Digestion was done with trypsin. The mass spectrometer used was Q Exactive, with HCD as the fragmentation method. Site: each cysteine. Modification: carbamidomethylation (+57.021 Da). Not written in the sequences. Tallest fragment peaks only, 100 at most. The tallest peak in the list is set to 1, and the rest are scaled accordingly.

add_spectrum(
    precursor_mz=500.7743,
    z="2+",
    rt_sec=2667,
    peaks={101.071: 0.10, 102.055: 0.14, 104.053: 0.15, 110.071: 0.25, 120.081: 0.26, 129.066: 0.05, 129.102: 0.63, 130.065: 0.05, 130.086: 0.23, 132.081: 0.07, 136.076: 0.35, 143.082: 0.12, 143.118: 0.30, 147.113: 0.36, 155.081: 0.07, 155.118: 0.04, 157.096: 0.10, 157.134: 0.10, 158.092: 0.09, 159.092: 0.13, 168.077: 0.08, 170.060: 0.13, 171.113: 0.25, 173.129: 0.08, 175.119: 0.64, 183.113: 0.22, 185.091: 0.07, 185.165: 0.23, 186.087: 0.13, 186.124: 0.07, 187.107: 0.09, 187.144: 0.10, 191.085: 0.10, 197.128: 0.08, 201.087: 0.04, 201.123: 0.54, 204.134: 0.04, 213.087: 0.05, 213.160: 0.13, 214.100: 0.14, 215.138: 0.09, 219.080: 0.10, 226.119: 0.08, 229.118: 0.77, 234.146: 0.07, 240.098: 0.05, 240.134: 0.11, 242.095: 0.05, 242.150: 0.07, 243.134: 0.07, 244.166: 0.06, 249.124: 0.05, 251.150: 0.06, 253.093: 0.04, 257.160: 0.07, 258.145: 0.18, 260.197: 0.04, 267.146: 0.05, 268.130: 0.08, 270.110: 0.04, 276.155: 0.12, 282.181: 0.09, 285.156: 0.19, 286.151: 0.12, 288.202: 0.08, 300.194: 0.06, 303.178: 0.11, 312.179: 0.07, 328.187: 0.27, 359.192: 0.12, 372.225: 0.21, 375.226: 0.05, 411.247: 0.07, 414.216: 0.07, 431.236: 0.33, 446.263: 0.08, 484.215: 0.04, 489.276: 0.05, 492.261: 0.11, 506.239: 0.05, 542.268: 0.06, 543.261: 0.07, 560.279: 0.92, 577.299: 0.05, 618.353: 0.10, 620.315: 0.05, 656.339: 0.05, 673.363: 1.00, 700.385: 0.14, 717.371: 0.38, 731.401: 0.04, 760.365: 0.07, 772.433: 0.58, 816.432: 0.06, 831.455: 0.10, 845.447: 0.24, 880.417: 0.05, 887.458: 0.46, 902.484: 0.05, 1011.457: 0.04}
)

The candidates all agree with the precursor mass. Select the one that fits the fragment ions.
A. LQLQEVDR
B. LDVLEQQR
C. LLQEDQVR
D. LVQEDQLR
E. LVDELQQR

Final answer: B, LDVLEQQR. Matched ions (b and y): 3 for A, 9 for B, 2 for C, 4 for D and 7 for E.

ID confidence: 0.99
Fragment assignments:
673.36 → y5
560.28 → y4
229.12 → b2
175.12 → y1
772.43 → y6
201.12 → a2
887.46 → y7
431.24 → y3
328.19 → b3
102.06 → imm. E
286.15 → y2-NH3
303.18 → y2
492.26 → prec-NH3++
101.07 → imm. Q
158.09 → y1-NH3
300.19 → a3
542.27 → y4-H2O
656.34 → y5-NH3